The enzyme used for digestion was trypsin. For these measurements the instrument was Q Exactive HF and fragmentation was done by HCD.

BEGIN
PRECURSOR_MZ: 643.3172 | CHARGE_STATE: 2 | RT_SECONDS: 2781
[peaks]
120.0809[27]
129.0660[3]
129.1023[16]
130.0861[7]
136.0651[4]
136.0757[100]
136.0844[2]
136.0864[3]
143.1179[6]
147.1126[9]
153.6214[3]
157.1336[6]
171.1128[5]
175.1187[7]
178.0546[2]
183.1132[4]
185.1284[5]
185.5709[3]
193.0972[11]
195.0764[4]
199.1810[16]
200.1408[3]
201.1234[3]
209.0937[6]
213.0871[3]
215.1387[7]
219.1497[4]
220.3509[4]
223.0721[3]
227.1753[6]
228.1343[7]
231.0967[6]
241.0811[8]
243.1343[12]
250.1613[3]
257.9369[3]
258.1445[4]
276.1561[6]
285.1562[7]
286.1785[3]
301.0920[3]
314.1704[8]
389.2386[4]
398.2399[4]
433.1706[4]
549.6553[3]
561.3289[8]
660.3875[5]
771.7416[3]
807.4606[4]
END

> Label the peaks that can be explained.
y_1 147.1126; y_2 276.1561; y_3 389.2386; y_5 561.3289; y_6 660.3875; y_7 807.4606; y_1-H2O 129.1023; y_1-NH3 130.0861; y_2-H2O 258.1445; b_2-H2O 241.0811; a_2 231.0967; internal AI-CO 157.1336; internal VT-H2O 183.1132; internal AI 185.1284; internal VT 201.1234; internal IE-CO 215.1387; internal IE 243.1343; internal TAI 286.1785; internal AIE 314.1704; Imm-F 120.0809; Imm-Y 136.0757

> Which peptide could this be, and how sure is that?
EEGYFVTAIEK (confident, 99%)